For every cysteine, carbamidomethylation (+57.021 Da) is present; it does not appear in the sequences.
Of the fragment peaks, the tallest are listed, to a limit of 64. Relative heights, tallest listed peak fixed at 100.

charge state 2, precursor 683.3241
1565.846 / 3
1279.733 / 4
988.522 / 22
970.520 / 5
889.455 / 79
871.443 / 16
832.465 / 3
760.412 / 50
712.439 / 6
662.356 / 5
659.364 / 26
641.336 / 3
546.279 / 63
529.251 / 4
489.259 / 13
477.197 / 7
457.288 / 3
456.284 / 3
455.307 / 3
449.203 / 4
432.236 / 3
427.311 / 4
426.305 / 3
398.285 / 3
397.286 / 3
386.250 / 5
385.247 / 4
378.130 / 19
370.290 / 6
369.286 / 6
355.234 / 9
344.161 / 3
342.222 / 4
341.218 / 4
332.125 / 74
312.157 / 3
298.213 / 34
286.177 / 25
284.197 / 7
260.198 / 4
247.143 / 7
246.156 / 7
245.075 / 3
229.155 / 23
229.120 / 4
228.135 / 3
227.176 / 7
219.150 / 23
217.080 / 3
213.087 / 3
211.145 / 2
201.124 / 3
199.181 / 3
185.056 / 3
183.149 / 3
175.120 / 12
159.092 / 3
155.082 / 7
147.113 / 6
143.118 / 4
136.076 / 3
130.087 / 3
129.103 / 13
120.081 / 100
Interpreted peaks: {"imm F": 120.08, "imm W": 159.09, "y1": 175.12, "int. VE-CO": 201.12, "int. FV-CO": 219.15, "int. LGG": 228.14, "int. VE": 229.12, "y2": 246.16, "int. FV": 247.14, "b3": 378.13, "y3": 432.24, "a4": 449.20, "b4": 477.20, "y4": 489.26, "y5-NH3": 529.25, "y5": 546.28, "y6": 659.36, "y7": 760.41, "y8-H2O": 871.44, "y8": 889.46, "y9-H2O": 970.52, "y9": 988.52}
Best candidate: (+27.99)-DSFVETLGGWAR
How sure: tentative
Other candidates: DS(+27.99)FVETLGGWAR (doubtful)
Observed mass: 1364.634 Da

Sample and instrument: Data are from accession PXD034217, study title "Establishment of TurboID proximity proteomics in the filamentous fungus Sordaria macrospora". Organism of origin: Sordaria macrospora. Conditions of this sample: material: mycelium; medium: Sordaria Westergaard's medium with 50 nM biotin and 40 mg/L arginine; time: 4 days growth; treatment: biotin boost 10 µM, 30 min; extract: biotin affinity purification (Strep-Tactin). Enzyme used for proteolysis: trypsin. The data come from Q Exactive HF. Where isotope peaks gave a fragment's charge, it was converted to its singly charged m/z.